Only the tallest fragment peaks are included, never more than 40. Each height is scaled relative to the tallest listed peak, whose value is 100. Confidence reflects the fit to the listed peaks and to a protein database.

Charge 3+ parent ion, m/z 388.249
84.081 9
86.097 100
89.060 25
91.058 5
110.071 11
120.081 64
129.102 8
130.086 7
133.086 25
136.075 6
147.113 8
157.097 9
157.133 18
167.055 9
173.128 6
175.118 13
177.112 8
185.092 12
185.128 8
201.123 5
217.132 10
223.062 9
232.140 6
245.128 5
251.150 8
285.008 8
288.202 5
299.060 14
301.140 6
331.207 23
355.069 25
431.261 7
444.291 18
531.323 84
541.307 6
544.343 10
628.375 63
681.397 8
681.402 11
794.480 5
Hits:
- LAAILHLGNLK [95%]
Modified residues: none | Formula: C54H95N15O13 | Cleavages seen: 6 of 10 | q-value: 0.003 | Protein: Unconventional myosin-Id (Myo1d, Q63357) | Protein's organism: Rattus norvegicus | Observed mass: 1161.725 Da | Specificity: one end was not made by the enzyme | Residues whose order the peaks leave open: L1-A2, A3-I4, G8-L10
Fragment assignments: {"86.097": "Imm-L/I", "157.133": "a2", "110.071": "Imm-H", "681.402": "y6", "544.343": "y5", "84.081": "Imm-K-NH3", "129.102": "y1-H2O", "147.113": "y1", "185.128": "b2", "431.261": "y4", "130.086": "y1-NH3", "794.480": "y7"}

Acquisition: The sample derives from Rattus norvegicus. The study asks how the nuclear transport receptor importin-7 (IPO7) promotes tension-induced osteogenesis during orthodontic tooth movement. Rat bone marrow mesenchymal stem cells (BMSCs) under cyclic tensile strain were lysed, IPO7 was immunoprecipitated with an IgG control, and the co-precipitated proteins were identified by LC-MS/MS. Digestion enzyme: trypsin. The mass spectrometer was Q Exactive. Fragment peaks have been charge-reduced to 1+ wherever their charge could be determined.